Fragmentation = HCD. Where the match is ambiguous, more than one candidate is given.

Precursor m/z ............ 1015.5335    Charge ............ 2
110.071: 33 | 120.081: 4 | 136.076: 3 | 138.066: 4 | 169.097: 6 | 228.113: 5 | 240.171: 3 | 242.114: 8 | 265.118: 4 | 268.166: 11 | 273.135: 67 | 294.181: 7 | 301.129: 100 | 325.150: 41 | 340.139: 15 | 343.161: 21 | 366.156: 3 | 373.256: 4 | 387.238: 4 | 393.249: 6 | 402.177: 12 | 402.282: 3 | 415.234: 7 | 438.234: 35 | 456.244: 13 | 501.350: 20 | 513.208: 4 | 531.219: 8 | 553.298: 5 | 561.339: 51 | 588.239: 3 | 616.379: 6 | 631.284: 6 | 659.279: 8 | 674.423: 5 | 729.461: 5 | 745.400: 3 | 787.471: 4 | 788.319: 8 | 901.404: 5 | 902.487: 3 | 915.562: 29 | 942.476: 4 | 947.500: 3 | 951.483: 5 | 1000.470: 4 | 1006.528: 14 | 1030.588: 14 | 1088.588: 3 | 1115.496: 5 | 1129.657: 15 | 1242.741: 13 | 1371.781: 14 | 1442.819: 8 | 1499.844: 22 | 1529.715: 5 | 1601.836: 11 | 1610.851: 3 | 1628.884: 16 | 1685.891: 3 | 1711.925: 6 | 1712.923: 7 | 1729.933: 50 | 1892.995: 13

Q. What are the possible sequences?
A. HYTEGAELVDSVLDVVRK
Match probability: 99%

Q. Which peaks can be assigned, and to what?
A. 301.129 [b2], 273.135 [a2], 1729.933 [y16], 110.071 [imm H], 915.562 [y8], 1499.844 [y14], 501.350 [y4], 1628.884 [y15], 1129.657 [y10], 1030.588 [y9], 1006.528 [precursor-H2O++], 1371.781 [y12], 1892.995 [y17], 1242.741 [y11], 402.177 [b3], 1442.819 [y13], 788.319 [b7], 531.219 [b4], 659.279 [b6], 1712.923 [y16-H2O M+1], 631.284 [a6], 616.379 [y5], 1711.925 [y16-H2O], 729.461 [y6], 901.404 [b8], 1115.496 [b10], 1529.715 [b14], 513.208 [b4-H2O], 1000.470 [b9], 942.476 [b17++], 265.118 [YT internal], 402.282 [y3], 136.076 [imm Y], 588.239 [b5]

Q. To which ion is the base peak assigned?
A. It is b2 at m/z 301.129: the first 2 residues (HY), charge 1+.

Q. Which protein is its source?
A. Tubulin beta-3 chain (TUBB3, Q13509), residues 105 to 122 (not unique: other genes encoding it, 4).

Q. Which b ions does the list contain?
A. b2, b3, b4, b5, b6, b7, b8, b9, b10, b14 and b17.

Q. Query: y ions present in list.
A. y3, y4, y5, y6, y8, y9, y10, y11, y12, y13, y14, y15, y16 and y17.